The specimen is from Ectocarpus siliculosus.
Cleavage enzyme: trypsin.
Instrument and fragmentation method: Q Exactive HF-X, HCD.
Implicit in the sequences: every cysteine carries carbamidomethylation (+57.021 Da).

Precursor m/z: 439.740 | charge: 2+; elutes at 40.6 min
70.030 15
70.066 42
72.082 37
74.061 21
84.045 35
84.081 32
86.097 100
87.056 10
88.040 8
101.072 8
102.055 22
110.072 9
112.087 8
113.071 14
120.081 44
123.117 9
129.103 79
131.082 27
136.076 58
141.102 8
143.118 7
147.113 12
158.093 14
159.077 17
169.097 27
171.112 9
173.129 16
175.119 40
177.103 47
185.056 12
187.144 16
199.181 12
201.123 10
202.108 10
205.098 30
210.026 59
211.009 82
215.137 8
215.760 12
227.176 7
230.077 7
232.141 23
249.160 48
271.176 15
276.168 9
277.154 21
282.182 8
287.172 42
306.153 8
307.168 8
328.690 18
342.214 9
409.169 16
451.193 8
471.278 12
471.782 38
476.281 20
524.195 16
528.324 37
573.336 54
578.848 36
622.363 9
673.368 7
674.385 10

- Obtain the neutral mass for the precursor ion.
  Neutral mass = 2 × (m/z − 1.00728) = 877.465 Da.

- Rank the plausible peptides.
  GFTPSITR
Assignment confidence: 0.98
Could also be: n/a

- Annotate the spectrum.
  70.066 (immonium P) | 74.061 (immonium T) | 86.097 (immonium L/I) | 112.087 (immonium R-NH3) | 120.081 (immonium F) | 158.093 (y(1)-NH3) | 175.119 (y(1)) | 177.103 (a(2)) | 205.098 (b(2)) | 276.168 (y(2)) | 287.172 (y(5)^2+) | 328.690 (y(6)-H2O^2+) | 476.281 (y(4)) | 573.336 (y(5)) | 674.385 (y(6))

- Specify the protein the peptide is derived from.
  Carnitine/acylcarnitine carrier protein (Esi_0126_0043, D8LDU1), residues 259 to 266.